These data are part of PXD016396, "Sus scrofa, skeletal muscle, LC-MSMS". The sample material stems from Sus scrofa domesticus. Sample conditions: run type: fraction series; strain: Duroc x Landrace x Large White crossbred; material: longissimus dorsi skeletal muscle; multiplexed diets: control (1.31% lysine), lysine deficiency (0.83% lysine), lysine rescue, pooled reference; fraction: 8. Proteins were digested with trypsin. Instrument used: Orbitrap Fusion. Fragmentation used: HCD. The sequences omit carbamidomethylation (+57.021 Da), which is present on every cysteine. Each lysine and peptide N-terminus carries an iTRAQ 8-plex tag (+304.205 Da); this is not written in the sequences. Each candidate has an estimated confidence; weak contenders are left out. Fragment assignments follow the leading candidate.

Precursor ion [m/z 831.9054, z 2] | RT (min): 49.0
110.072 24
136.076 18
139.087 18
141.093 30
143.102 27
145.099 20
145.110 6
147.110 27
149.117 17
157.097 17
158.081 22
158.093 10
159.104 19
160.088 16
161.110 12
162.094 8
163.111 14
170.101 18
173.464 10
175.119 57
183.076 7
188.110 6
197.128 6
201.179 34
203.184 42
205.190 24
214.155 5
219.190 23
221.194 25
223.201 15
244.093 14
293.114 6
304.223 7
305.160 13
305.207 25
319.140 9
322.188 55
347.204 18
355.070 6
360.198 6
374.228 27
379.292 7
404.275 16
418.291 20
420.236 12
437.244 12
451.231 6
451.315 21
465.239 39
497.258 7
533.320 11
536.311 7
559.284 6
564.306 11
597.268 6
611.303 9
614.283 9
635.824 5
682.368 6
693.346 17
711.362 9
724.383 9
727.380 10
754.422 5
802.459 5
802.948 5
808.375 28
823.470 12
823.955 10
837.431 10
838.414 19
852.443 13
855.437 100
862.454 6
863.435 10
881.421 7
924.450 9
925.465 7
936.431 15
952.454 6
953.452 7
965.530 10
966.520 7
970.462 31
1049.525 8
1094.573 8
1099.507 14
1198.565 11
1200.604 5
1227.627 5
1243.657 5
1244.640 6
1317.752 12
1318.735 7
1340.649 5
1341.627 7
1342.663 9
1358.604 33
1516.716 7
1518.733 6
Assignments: 175.119 is y1, 322.188 is y2, 451.231 is y3, 614.283 is y4, 727.380 is y5, 855.437 is y6, 970.462 is y7, 1099.507 is y8, 1198.565 is y9, 465.239 is b1, 564.306 is b2, 693.346 is b3, 808.375 is b4, 936.431 is b5, 1049.525 is b6, 1341.627 is b8, 158.093 is y1-NH3, 305.160 is y2-NH3, 597.268 is y4-NH3, 837.431 is y6-H2O, 838.414 is y6-NH3, 952.454 is y7-H2O, 953.452 is y7-NH3, 437.244 is a1, 536.311 is a2, 136.076 is immonium Y
ID: CVEN[+0.9840]QIYEFR (almost certain, 99%)
Modifications: deamidation on N4
Formula: C66[13C]7H111N18[15N]O23S
Precursor mass error: -3.8 ppm
Backbone bonds with an ion: 9 of 9
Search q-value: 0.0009
Observed mass: 1661.796 Da
Order not fixed by the main ion series: none